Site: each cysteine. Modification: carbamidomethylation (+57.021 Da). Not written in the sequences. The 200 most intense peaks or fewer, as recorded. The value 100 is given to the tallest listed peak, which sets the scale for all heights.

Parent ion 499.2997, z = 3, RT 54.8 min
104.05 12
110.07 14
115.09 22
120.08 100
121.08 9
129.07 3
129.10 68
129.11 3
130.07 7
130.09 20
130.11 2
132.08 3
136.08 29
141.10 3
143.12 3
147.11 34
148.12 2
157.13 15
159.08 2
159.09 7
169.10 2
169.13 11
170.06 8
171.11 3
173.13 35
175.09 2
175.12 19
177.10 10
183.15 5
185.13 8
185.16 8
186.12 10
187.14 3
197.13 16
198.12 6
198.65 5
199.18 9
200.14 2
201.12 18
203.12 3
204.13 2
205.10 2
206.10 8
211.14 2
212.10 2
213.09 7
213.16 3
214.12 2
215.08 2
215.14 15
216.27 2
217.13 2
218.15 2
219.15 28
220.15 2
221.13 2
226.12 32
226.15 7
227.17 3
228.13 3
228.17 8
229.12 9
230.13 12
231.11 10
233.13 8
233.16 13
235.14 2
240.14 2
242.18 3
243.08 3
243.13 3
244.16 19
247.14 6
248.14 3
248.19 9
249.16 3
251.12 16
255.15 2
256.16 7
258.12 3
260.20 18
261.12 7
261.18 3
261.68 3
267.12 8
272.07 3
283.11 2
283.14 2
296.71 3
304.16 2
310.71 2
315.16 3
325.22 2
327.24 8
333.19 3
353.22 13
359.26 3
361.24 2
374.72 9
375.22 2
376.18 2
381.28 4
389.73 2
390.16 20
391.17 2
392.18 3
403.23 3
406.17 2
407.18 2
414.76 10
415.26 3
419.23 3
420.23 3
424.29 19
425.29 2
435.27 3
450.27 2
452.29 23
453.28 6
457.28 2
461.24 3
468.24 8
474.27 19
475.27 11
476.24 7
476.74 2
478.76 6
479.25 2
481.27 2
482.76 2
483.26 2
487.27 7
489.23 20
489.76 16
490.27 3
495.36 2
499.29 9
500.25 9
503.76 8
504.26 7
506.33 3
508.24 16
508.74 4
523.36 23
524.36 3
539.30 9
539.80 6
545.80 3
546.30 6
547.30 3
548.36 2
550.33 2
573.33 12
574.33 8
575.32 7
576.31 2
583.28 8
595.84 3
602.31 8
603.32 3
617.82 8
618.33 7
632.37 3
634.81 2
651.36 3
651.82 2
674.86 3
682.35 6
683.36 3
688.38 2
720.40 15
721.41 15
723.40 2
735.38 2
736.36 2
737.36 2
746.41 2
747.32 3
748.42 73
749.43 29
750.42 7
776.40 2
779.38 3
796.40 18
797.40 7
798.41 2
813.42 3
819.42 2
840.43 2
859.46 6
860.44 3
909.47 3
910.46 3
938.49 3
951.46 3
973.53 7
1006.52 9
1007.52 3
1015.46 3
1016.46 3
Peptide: VKVPVPQPYEVIK (confidence 0.99)
Modifications: none
Chemical formula: C72H118N16O18
Calculated mass: 1494.8810 Da
Error: -2.5 ppm
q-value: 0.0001
Observed mass: 1494.877 Da
Assignments:
- 129.10: y1-H2O
- 130.09: y1-NH3
- 136.08: imm Y
- 147.11: y1
- 148.12: y1 13C
- 204.13: b4-NH3^2
- 211.14: b2-NH3
- 228.17: b2
- 242.18: y2-H2O
- 260.20: y2
- 310.71: b6^2
- 325.22: int. KVP
- 327.24: b3
- 359.26: y3
- 374.72: y6^2
- 375.22: y6^2 13C
- 390.16: int. PYE
- 391.17: int. PYE 13C
- 392.18: int. YEV
- 414.76: b8-NH3^2
- 415.26: b8-NH3^2 13C
- 424.29: b4
- 425.29: b4 13C
- 478.76: y8-NH3^2
- 479.25: y8-NH3^2 13C
- 487.27: y8^2
- 489.23: int. PYEV
- 495.36: a5
- 506.33: b5-NH3
- 523.36: b5
- 524.36: b5 13C
- 602.31: int. PYEVI
- 748.42: y6
- 749.43: y6 13C
- 859.46: y7-NH3
- 973.53: y8

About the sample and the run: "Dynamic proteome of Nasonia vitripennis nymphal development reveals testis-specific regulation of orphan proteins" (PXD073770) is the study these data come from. Organism: Nasonia vitripennis. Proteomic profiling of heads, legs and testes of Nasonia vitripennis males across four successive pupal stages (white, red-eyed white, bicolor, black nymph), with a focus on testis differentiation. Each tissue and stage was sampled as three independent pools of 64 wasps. Digestion protease: trypsin. Instrument = Q Exactive HF.